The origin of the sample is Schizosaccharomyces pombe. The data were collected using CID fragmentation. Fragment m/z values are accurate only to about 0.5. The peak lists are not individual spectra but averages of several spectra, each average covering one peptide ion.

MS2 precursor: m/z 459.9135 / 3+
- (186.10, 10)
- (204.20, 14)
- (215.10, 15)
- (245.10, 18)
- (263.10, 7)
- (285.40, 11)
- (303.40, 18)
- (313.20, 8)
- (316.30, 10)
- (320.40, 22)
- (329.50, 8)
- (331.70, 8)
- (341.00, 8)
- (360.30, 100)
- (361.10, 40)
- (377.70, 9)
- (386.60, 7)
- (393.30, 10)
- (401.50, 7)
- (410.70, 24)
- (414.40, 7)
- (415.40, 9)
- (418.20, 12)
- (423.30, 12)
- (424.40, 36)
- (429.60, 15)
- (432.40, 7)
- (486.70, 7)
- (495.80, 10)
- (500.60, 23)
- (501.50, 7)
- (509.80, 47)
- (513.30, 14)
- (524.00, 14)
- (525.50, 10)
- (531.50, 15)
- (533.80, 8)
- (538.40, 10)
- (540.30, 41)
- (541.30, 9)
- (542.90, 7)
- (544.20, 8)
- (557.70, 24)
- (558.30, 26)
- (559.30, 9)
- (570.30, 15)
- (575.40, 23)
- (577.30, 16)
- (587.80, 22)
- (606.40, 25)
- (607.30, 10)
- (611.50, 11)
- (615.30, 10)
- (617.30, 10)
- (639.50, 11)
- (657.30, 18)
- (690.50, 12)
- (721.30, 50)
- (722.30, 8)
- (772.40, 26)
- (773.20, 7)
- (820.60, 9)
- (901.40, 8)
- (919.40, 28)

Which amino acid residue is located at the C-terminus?
Lysine, K.

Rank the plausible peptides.
VDELTVDFVGVGK
Est. probability: 0.99

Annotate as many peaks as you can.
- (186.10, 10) y2-H2O
- (204.20, 14) y2
- (215.10, 15) b2
- (245.10, 18) n/a
- (263.10, 7) n/a
- (285.40, 11) n/a
- (303.40, 18) y3
- (313.20, 8) n/a
- (316.30, 10) n/a
- (320.40, 22) b6-H2O²⁺
- (329.50, 8) b6²⁺
- (331.70, 8) n/a
- (341.00, 8) n/a
- (360.30, 100) y4
- (361.10, 40) n/a
- (377.70, 9) n/a
- (386.60, 7) b7²⁺
- (393.30, 10) n/a
- (401.50, 7) n/a
- (410.70, 24) y8²⁺
- (414.40, 7) n/a
- (415.40, 9) n/a
- (418.20, 12) n/a
- (423.30, 12) n/a
- (424.40, 36) n/a
- (429.60, 15) n/a
- (432.40, 7) n/a
- (486.70, 7) n/a
- (495.80, 10) n/a
- (500.60, 23) n/a
- (501.50, 7) n/a
- (509.80, 47) b9²⁺
- (513.30, 14) n/a
- (524.00, 14) n/a
- (525.50, 10) n/a
- (531.50, 15) n/a
- (533.80, 8) n/a
- (538.40, 10) b10²⁺
- (540.30, 41) b5-H2O
- (541.30, 9) b5-H2O+i
- (542.90, 7) n/a
- (544.20, 8) n/a
- (557.70, 24) n/a
- (558.30, 26) b5
- (559.30, 9) b5+i
- (570.30, 15) n/a
- (575.40, 23) n/a
- (577.30, 16) n/a
- (587.80, 22) b11²⁺
- (606.40, 25) y6
- (607.30, 10) y6+i
- (611.50, 11) n/a
- (615.30, 10) n/a
- (617.30, 10) n/a
- (639.50, 11) n/a
- (657.30, 18) b6
- (690.50, 12) n/a
- (721.30, 50) y7
- (722.30, 8) y7+i
- (772.40, 26) b7
- (773.20, 7) n/a
- (820.60, 9) y8
- (901.40, 8) b8-H2O
- (919.40, 28) b8

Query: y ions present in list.
y2, y3, y4, y6, y7 and y8.

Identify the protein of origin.
Small ribosomal subunit protein RACK1 (cpc2, Q10281), residues 267 to 279.

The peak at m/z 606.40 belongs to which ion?
Ion y6 is the peak at m/z 606.40: the last 6 residues (FVGVGK), charge 1+.

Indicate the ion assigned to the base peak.
m/z 360.30 is identified as y4, representing the last 4 residues (GVGK), charge 1+.